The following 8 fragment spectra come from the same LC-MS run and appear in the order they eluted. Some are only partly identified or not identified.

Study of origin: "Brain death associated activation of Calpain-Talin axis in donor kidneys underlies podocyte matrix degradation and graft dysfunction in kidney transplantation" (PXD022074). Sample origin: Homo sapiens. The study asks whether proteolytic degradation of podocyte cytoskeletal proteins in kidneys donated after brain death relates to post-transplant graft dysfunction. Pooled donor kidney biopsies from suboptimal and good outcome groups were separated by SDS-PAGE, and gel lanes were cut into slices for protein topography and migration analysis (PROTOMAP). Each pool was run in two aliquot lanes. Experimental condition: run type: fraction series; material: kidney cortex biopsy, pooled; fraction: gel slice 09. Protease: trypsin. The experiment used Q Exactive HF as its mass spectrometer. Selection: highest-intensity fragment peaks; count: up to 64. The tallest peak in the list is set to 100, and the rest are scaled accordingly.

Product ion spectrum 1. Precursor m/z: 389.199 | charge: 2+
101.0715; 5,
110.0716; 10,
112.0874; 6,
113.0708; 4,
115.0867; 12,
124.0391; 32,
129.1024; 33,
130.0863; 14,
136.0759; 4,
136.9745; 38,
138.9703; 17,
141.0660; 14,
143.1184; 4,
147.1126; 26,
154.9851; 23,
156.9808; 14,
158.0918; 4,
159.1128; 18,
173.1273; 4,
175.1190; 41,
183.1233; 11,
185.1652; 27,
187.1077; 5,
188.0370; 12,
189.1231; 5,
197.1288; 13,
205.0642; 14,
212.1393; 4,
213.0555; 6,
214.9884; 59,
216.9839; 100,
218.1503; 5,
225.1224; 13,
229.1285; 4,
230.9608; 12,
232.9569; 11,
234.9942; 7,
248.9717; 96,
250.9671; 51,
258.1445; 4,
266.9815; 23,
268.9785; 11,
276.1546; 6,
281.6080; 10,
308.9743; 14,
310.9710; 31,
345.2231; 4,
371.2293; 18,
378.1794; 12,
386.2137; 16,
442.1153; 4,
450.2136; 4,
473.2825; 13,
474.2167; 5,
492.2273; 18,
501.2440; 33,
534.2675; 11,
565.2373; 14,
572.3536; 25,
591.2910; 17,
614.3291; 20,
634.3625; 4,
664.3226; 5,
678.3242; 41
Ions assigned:
147.1126 → y1
218.1503 → y2
378.1794 → y3
492.2273 → y4
591.2910 → y5
678.3242 → y6
187.1077 → b2
129.1024 → y1-H2O
130.0863 → y1-NH3
159.1128 → a2
Suggested sequence: VSVNC[Carbamidomethyl]AK
Probability: 90%
Monoisotopic mass: 776.3851 Da; Matched intensity: 17%; Organism: Homo sapiens; Stretches of unproven order: none

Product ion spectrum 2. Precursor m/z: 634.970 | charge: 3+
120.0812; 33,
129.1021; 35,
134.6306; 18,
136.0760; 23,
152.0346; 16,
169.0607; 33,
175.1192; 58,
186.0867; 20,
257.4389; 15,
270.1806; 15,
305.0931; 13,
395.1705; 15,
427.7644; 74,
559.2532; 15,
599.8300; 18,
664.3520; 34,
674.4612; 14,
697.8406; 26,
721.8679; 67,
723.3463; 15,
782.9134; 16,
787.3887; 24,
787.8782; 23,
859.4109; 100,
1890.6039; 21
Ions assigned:
175.1192 → y1
427.7644 → y7++
599.8300 → y11++
664.3520 → y12++
721.8679 → y13++
787.3887 → y14++
859.4109 → y16++
186.0867 → b2
169.0607 → b2-NH3
Suggested sequence: GQGSMDEGTADERAPLIR
Probability: 90%
Monoisotopic mass: 1901.8901 Da; Matched intensity: 58%; Organism: Homo sapiens; Stretches of unproven order: G1-Q2, G3-S4, G8-D11, E12-I17

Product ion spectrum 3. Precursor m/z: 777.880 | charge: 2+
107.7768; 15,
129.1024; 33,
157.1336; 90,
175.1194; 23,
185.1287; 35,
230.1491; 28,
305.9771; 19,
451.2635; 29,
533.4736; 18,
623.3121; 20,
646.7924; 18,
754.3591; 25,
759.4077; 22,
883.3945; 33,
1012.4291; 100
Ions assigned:
175.1194 → y1
451.2635 → y3
623.3121 → y5
754.3591 → y6
883.3945 → y7
1012.4291 → y8
185.1287 → b2
157.1336 → a2
230.1491 → internal-TK
Suggested sequence: AIETKEEMGDYIR
Probability: 99%
Monoisotopic mass: 1553.7396 Da; Matched intensity: 75%; Organism: Homo sapiens; Stretches of unproven order: A1-I2, E3-K5, G9-D10, Y11-I12

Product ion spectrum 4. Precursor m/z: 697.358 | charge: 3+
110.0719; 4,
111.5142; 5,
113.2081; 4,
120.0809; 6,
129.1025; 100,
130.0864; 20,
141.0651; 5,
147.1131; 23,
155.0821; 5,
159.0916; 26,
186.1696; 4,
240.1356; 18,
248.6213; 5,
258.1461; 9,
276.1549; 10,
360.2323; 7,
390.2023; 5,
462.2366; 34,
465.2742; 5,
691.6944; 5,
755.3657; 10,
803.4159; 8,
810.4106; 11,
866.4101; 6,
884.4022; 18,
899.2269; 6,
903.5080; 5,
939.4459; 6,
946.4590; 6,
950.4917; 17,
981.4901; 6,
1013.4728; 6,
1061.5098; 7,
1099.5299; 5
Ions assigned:
147.1131 → y1
276.1549 → y2
462.2366 → y3
803.4159 → y6
950.4917 → y7
981.4901 → y18++
755.3657 → b9
884.4022 → b10
129.1025 → y1-H2O
130.0864 → y1-NH3
258.1461 → y2-H2O
1061.5098 → y8-NH3
240.1356 → b3-NH3
120.0809 → b3-H2O++
866.4101 → b10-H2O
691.6944 → p-NH3+++
155.0821 → internal-GP
390.2023 → internal-FLE
159.0916 → immonium W
Suggested sequence: KAGGTGPGEEKQFLEVWEK
Probability: 90%
Monoisotopic mass: 2089.0480 Da; Matched intensity: 80%; Organism: Homo sapiens; Stretches of unproven order: A2-E9, K11-Q12, L14-V16

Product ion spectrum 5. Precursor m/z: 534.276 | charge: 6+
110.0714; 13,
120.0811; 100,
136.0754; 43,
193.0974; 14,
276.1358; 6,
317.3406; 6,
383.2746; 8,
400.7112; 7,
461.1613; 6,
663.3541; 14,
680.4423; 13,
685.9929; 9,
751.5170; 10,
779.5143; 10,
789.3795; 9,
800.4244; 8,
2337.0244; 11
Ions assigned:
663.3541 → y5
800.4244 → y6
400.7112 → y6++
789.3795 → y13++
383.2746 → b3
680.4423 → b6
779.5143 → b7
751.5170 → a7
110.0714 → immonium H
120.0811 → immonium F
136.0754 → immonium Y
Suggested sequence: IIRPLSVFGYTDNFHGGHFEIHFNQVR
Probability: 60%

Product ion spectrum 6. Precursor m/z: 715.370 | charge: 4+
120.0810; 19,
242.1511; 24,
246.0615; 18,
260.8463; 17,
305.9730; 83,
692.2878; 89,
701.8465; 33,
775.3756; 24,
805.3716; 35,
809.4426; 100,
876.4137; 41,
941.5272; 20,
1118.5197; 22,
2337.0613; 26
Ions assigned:
692.2878 → y5
805.3716 → y6
876.4137 → y7
1118.5197 → y9
701.8465 → y13++
775.3756 → y14++
809.4426 → b8
120.0810 → immonium F
Suggested sequence: NEKPVVAAIQGMAFGGGLELALGC[Carbamidomethyl]HYR
Probability: 90%
Monoisotopic mass: 2857.4367 Da; Matched intensity: 66%; Organism: Homo sapiens; Stretches of unproven order: N1-A8, I9-A13, G15-L18, E19-L20, G23-R27

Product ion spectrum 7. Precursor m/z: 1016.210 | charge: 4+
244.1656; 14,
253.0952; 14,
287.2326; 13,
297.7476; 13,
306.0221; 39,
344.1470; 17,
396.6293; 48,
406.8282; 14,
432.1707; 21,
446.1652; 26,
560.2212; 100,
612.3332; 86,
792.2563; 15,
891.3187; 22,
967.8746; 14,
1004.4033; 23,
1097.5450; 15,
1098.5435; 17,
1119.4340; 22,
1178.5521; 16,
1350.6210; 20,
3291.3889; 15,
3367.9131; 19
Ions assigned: none
Suggested sequence: not identified

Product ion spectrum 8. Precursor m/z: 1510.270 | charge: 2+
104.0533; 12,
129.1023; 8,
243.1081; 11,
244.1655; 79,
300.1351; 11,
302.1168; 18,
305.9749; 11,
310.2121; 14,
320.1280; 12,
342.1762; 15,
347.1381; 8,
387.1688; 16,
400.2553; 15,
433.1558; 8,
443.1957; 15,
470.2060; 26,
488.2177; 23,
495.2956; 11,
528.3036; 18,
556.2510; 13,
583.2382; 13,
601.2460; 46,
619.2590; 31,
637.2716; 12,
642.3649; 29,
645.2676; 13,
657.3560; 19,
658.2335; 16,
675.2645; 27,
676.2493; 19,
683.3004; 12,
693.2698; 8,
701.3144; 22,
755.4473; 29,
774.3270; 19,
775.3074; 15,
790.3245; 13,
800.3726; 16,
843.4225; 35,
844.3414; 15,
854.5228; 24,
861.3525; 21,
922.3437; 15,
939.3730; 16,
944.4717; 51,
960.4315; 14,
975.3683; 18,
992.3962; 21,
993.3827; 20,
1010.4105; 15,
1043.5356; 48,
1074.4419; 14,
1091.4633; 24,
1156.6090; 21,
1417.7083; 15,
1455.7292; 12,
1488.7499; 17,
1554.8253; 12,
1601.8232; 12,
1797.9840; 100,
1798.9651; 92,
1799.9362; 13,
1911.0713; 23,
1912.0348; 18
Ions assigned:
244.1655 → y2
400.2553 → y4
528.3036 → y5
657.3560 → y6
843.4225 → y8
944.4717 → y9
1043.5356 → y10
1156.6090 → y11
1417.7083 → y13
1488.7499 → y14
1601.8232 → y15
1797.9840 → y17
1911.0713 → y18
637.2716 → b6
939.3730 → b9
1010.4105 → b10
129.1023 → y1-H2O
300.1351 → b3-H2O
387.1688 → b4-H2O
619.2590 → b6-H2O
922.3437 → b9-NH3
992.3962 → b10-H2O
993.3827 → b10-NH3
1091.4633 → b11-H2O
243.1081 → internal-NGA
302.1168 → internal-SMT-H2O
310.2121 → internal-VIP
320.1280 → internal-SMT
342.1762 → internal-NGAV
347.1381 → internal-TMN
495.2956 → internal-PVLAN
642.3649 → internal-PVLANF
104.0533 → immonium M
Suggested sequence: MSVSMTMNGAVIPVLANFIVTGEEQGVPK
Probability: 99%
Monoisotopic mass: 3018.5228 Da; Matched intensity: 56%; Organism: Homo sapiens; Stretches of unproven order: M1-T6, M7-G9, P13-V14, N17-F18, G22-E23, G26-V27, P28-K29